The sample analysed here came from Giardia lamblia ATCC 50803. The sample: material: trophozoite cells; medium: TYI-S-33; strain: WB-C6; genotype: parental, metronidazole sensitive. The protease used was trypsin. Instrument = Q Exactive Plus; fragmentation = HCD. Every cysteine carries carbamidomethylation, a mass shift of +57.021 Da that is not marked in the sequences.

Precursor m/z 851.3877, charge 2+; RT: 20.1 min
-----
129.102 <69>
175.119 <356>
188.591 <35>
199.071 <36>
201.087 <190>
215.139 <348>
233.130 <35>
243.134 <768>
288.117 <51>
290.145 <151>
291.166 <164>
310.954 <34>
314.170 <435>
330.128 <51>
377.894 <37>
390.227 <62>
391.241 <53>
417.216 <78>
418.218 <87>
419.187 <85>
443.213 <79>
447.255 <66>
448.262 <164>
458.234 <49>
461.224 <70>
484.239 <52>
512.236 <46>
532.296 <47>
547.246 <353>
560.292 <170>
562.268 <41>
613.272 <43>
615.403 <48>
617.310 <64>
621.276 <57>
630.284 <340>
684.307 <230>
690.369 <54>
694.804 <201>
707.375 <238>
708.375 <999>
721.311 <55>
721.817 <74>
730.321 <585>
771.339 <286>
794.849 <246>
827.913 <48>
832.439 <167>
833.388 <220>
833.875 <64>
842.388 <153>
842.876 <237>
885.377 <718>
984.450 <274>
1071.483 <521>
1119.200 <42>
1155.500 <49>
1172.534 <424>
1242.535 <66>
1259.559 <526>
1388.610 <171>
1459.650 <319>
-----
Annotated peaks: 175.12 [y1] | 290.15 [y2] | 419.19 [y3] | 547.25 [y4] | 684.31 [y5] | 771.34 [y6] | 885.38 [y7] | 984.45 [y8] | 1071.48 [y9] | 1172.53 [y10] | 1259.56 [y11] | 630.28 [y11^2+] | 1388.61 [y12] | 694.80 [y12^2+] | 1459.65 [y13] | 730.32 [y13^2+] | 794.85 [y14^2+] | 243.13 [b2] | 314.17 [b3] | 443.21 [b4] | 1155.50 [y10-NH3] | 1242.54 [y11-NH3] | 621.28 [y11-H2O^2+] | 721.31 [y13-H2O^2+] | 721.82 [y13-NH3^2+] | 512.24 [b5-H2O] | 215.14 [a2] | 842.39 [precursor-H2O^2+] | 842.88 [precursor-NH3^2+] | 201.09 [internal EA] | 288.12 [internal AES] | 330.13 [internal EAE]
Candidate: IEAESTSVNSHQEDR
Estimated probability: 99%
Modifications: none
Formula: C67H108N22O30
Monoisotopic mass: 1700.7602 Da
Precursor mass error: +0.4 ppm
Bond coverage: 14 of 14
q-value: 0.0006
Protein: Ankyrin repeat protein 1 (GL50803_0017551, A8BPT2)
Residues: 527-541
Protein's organism: Giardia intestinalis
Measured neutral mass: 1700.761 Da
Peptide ends: one end was not made by the enzyme